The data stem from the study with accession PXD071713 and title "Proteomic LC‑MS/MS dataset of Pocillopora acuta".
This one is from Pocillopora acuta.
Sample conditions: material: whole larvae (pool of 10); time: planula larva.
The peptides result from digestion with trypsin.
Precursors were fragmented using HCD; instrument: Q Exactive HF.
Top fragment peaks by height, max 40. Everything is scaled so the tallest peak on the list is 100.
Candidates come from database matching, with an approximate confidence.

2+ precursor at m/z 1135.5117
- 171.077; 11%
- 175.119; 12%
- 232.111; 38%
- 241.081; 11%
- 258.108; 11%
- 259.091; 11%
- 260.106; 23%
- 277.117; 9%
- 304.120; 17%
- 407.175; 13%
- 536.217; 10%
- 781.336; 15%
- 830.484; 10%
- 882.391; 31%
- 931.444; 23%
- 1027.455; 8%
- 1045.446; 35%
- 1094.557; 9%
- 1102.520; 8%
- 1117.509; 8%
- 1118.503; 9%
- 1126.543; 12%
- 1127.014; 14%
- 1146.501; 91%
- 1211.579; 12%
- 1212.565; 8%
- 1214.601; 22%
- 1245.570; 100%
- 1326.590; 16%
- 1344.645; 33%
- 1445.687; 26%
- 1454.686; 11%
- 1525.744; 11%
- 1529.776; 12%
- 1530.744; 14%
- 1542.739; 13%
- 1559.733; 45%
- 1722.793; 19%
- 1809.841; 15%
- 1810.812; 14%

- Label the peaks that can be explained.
  175.119 is y1 | 781.336 is y6 | 882.391 is y7 | 1045.446 is y8 | 1146.501 is y9 | 1245.570 is y10 | 1344.645 is y11 | 1445.687 is y12 | 1559.733 is y13 | 1722.793 is y14 | 1809.841 is y15 | 171.077 is b2-18 | 258.108 is b3-18

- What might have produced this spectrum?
  STSANSYNTVVTYTC(+57.02)NQGFR
Confidence in the match: 99%
Next best: n/a

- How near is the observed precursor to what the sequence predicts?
  Against the calculated m/z of 1135.5108, the error is +0.8 ppm.

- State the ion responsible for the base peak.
  m/z 1245.570 is y10: the last 10 residues (VTYTCNQGFR), charge 1+.